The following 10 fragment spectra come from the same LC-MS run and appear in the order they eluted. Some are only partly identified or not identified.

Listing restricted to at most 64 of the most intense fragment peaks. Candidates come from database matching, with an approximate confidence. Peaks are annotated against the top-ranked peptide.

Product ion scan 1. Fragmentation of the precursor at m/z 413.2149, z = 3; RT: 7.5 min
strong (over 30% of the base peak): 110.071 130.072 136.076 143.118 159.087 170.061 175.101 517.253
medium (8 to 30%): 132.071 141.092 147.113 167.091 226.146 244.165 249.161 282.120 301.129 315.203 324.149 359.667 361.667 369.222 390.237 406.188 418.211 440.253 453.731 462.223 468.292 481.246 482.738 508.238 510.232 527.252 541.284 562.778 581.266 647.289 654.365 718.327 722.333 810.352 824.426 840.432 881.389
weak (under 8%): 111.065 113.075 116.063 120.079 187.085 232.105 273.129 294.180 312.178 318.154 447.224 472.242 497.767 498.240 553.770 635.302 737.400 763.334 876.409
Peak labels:
y_1	147.113
y_2	244.165
y_3	315.203
y_6	737.400
y_7	824.426
y_8^2	481.246
y_9^2	562.778
b_7^2	462.223
y_8-H2O^2	472.242
y_9-H2O^2	553.770
a_2	249.161
int. SH[+57.0215]ID	510.232
H immonium	110.071
Y immonium	136.076
Leading candidate: IYHSH[+57.0215]IDAPK
Probability correct: 60%
Lower-ranked matches: IYHSHID[+57.0215]APK (10%)

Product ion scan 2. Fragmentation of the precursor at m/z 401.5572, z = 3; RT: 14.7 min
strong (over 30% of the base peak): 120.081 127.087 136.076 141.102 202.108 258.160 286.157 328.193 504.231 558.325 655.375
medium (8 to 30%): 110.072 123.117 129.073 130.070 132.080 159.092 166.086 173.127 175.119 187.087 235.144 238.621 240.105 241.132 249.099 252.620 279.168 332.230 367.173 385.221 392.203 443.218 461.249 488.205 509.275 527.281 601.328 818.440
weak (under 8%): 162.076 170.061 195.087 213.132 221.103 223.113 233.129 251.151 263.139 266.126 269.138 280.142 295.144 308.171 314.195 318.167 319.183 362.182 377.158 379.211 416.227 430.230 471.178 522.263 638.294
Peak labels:
y_2	332.230
y_4	558.325
y_5	655.375
y_5^2	328.193
y_6	818.440
b_2	286.157
b_3	385.221
y_5-H2O^2	319.183
a_2	258.160
int. PPEK[+57.0215]	509.275
Y immonium	136.076
W immonium	159.092
Leading candidate: VWVYPPEK[+57.0215]K
Probability correct: 65%
Lower-ranked matches: VWVYPPEKK[+57.0215] (5%)

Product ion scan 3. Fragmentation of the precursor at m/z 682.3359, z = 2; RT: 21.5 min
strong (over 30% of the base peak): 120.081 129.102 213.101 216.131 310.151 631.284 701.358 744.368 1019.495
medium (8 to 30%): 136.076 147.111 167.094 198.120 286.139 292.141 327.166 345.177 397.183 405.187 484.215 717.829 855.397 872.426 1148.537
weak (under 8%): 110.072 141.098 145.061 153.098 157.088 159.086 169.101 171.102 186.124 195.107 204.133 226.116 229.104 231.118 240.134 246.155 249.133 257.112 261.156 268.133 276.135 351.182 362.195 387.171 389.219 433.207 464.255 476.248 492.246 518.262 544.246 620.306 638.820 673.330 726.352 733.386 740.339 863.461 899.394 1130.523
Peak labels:
y_2	213.101
y_3	310.151
y_4	397.183
y_5	484.215
y_6	631.284
y_7	744.368
y_8	872.426
y_9	1019.495
y_10	1148.537
y_11^2	638.820
b_2	216.131
b_3	345.177
b_4	492.246
b_5	620.306
b_6	733.386
y_3-H2O	292.141
y_7-H2O	726.352
y_8-NH3	855.397
y_10-H2O	1130.523
b_3-H2O	327.166
parent-H2O^2	673.330
int. FQ	276.135
int. FQL	389.219
int. QLFS	476.248
int. EFQL	518.262
H immonium	110.072
F immonium	120.081
Leading candidate: SKEFQLFSSPHG
Probability correct: 99%
Lower-ranked matches: n/a
Mods: none
Calculated monoisotopic mass: 1362.6568 Da
Matched intensity: 60%
Bonds covered: 10 of 11
Organism: Homo sapiens
Residues the ladder does not order: H11-G12

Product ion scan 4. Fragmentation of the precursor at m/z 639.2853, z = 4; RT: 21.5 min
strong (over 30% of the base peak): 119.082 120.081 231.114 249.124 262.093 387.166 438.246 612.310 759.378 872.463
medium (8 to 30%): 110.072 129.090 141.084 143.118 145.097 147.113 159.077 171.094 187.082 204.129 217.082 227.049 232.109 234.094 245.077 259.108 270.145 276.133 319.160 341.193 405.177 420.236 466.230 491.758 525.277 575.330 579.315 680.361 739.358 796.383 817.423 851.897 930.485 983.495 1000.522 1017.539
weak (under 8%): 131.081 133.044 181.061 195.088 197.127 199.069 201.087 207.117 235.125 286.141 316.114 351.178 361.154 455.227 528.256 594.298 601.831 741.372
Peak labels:
y_1	147.113
y_3	319.160
y_4	466.230
y_5	579.315
y_6	680.361
y_7	817.423
y_9	1017.539
y_10^2	601.831
y_12^2	739.358
y_13^2	796.383
b_3	361.154
y_14-H2O^2	851.897
a_2	234.094
int. VAD	286.141
int. ADE	316.114
H immonium	110.072
F immonium	120.081
C(cam) immonium	133.044
Leading candidate: TC[+57.0215]VADESAENC[+57.0215]DK[+57.0215]SLHTLFGDK
Probability correct: 70%
Lower-ranked matches: n/a

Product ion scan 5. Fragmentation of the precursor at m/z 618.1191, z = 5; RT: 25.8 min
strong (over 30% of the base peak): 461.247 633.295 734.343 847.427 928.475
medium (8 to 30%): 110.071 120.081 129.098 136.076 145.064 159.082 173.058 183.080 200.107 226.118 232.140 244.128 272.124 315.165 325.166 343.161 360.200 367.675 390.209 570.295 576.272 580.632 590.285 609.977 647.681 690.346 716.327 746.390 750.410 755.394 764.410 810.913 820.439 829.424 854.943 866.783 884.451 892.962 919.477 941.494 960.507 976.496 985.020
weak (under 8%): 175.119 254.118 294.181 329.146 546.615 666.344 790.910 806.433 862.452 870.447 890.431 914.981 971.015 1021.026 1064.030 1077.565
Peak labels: none
Leading candidate: no reliable match

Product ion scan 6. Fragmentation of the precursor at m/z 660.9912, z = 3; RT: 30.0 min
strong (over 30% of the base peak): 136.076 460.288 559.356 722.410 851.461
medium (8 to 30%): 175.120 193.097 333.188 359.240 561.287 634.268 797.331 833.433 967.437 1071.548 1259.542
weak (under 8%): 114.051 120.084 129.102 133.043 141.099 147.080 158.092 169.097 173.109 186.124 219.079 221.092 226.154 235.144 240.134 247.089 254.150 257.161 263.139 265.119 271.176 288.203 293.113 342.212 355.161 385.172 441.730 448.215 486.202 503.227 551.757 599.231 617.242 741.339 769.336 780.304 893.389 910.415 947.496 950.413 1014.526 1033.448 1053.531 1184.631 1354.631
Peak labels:
y_1	175.120
y_2	288.203
y_3	359.240
y_4	460.288
y_5	559.356
y_7	851.461
y_8	1014.526
y_9	1071.548
y_10	1184.631
b_4	503.227
b_5	634.268
b_6	797.331
b_7	910.415
b_8	967.437
b_10	1259.542
y_1-NH3	158.092
y_2-NH3	271.176
y_3-NH3	342.212
y_9-H2O	1053.531
b_4-NH3	486.202
b_5-NH3	617.242
b_6-NH3	780.304
b_7-NH3	893.389
b_8-NH3	950.413
a_6	769.336
int. GY-CO	193.097
int. GY	221.092
int. YV-CO	235.144
int. YV	263.139
int. YE-CO	265.119
int. YE	293.113
Y immonium	136.076
Leading candidate: [+57.0215]-MDAKMYLGYEYVTAIR
Probability correct: 40%
Lower-ranked matches: MDAK[+57.0215]MYLGYEYVTAIR (25%); MD[+57.0215]AKMYLGYEYVTAIR (5%)

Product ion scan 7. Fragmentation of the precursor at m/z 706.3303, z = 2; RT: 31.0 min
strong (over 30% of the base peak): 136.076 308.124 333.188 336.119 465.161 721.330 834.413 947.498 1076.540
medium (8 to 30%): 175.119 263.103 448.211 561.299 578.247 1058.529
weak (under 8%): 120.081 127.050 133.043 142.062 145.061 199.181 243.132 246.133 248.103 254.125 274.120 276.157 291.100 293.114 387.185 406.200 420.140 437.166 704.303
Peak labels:
y_1	175.119
y_3	333.188
y_4	448.211
y_5	561.299
y_6	721.330
y_7	834.413
y_8	947.498
y_9	1076.540
b_2	336.119
b_3	465.161
b_4	578.247
y_6-NH3	704.303
y_9-H2O	1058.529
a_1	145.061
a_2	308.124
a_3	437.166
int. EL	243.132
int. LC[+57.0215]	274.120
int. YE	293.114
int. LDGT	387.185
int. YEL	406.200
C(cam) immonium	133.043
Y immonium	136.076
Leading candidate: [+57.0215]-DYELLC[+57.0215]LDGTR
Probability correct: 45%
Lower-ranked matches: D[+57.0215]YELLC[+57.0215]LDGTR (25%)

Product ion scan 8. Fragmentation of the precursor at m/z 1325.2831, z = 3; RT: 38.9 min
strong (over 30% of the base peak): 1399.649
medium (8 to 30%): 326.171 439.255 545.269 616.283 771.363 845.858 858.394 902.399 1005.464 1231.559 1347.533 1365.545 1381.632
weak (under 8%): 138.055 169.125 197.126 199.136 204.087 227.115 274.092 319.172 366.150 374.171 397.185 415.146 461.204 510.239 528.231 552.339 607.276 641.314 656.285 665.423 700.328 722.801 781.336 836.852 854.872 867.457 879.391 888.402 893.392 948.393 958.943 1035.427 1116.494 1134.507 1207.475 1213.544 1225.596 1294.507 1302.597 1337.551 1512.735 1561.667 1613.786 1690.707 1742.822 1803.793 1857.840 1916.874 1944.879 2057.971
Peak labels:
y_3	319.172
y_5	545.269
y_7	771.363
y_8	858.394
y_9	1005.464
y_10	1134.507
y_11	1231.559
y_11^2	616.283
y_12	1302.597
y_13	1399.649
y_13^2	700.328
y_14	1512.735
y_15	1613.786
y_16	1742.822
y_17	1857.840
y_18	1944.879
y_19	2057.971
b_8	948.393
b_9	1035.427
b_11	1207.475
b_12	1294.507
b_13	1365.545
b_15	1561.667
b_15^2	781.336
b_16	1690.707
b_16^2	845.858
b_17	1803.793
b_17^2	902.399
b_18	1916.874
b_18^2	958.943
y_11-H2O	1213.544
y_11-H2O^2	607.276
y_13-H2O	1381.632
b_13-H2O	1347.533
b_14-H2O^2	722.801
b_16-H2O^2	836.852
b_17-H2O^2	893.392
a_13	1337.551
int. PVE	326.171
int. PEF	374.171
int. PVEL	439.255
int. PEFS	461.204
int. PVELI	552.339
int. PVELIL	665.423
Leading candidate: LHDNQN[-17.0265]GWSGDSAPVELILSDETLPAPEFSPEPESGR
Probability correct: 30%
Lower-ranked matches: LHDN[-17.0265]QNGWSGDSAPVELILSDETLPAPEFSPEPESGR (30%); LHDNQ[-17.0265]NGWSGDSAPVELILSDETLPAPEFSPEPESGR (10%)

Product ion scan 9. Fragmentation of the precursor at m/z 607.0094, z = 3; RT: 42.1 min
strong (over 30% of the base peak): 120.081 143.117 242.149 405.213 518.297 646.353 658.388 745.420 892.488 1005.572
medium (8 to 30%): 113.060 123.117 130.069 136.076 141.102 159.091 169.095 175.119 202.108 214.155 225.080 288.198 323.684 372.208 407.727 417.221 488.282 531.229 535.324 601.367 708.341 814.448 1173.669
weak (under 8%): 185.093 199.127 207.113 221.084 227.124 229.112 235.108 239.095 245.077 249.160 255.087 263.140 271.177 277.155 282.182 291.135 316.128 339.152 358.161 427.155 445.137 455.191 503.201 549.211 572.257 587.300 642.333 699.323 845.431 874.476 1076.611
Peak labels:
y_1	175.119
y_4	488.282
y_5	601.367
y_6	658.388
y_7	745.420
y_8	892.488
y_9	1005.572
y_10	1076.611
y_11	1173.669
b_2	242.149
b_3	405.213
b_4	518.297
b_5	646.353
b_7	814.448
y_2-NH3	271.177
y_8-H2O	874.476
a_1	143.117
a_2	214.155
int. AY-CO	207.113
int. AY	235.108
int. YL-CO	249.160
int. YL	277.155
int. PAL	282.182
F immonium	120.081
Y immonium	136.076
Leading candidate: [+57.0215]-LAYLQPALFSGLAELR
Probability correct: 70%
Lower-ranked matches: n/a

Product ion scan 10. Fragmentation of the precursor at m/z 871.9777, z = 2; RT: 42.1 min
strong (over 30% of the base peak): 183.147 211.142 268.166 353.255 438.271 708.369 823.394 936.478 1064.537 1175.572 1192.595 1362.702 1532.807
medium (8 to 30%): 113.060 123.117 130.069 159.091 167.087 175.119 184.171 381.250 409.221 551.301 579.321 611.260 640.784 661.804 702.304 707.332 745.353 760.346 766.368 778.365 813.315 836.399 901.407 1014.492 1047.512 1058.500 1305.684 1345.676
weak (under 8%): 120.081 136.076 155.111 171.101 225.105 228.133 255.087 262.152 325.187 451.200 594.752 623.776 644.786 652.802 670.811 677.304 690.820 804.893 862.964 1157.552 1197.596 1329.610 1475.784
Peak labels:
y_1	175.119
y_2	262.152
y_3	409.221
y_5	579.321
y_6	708.369
y_7	823.394
y_8	936.478
y_9	1064.537
y_10	1192.595
y_11	1305.684
y_12	1362.702
y_13	1475.784
y_14	1532.807
b_2	211.142
b_3	268.166
b_4	381.250
b_5	438.271
y_9-NH3	1047.512
y_10-NH3	1175.572
y_12-NH3	1345.676
a_2	183.147
a_4	353.255
parent-H2O^2	862.964
int. GLG	228.133
F immonium	120.081
Leading candidate: [+26.0157]-LAGLGLQQLDEGLFSR
Probability correct: 85%
Lower-ranked matches: n/a
Mods: an acetaldehyde adduct on the N-terminus
Calculated monoisotopic mass: 1741.9363 Da
Matched intensity: 68%
Bonds covered: 13 of 15
Organism: Homo sapiens
Residues the ladder does not order: L1-A2, G12-L13

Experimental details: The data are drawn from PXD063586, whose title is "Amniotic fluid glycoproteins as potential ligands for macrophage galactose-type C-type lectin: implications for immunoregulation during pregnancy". The biological material was derived from Homo sapiens. Conditions of this sample: material: amniotic fluid. The digest was prepared with trypsin. The mass spectrometer used for acquisition was Orbitrap Exploris 480.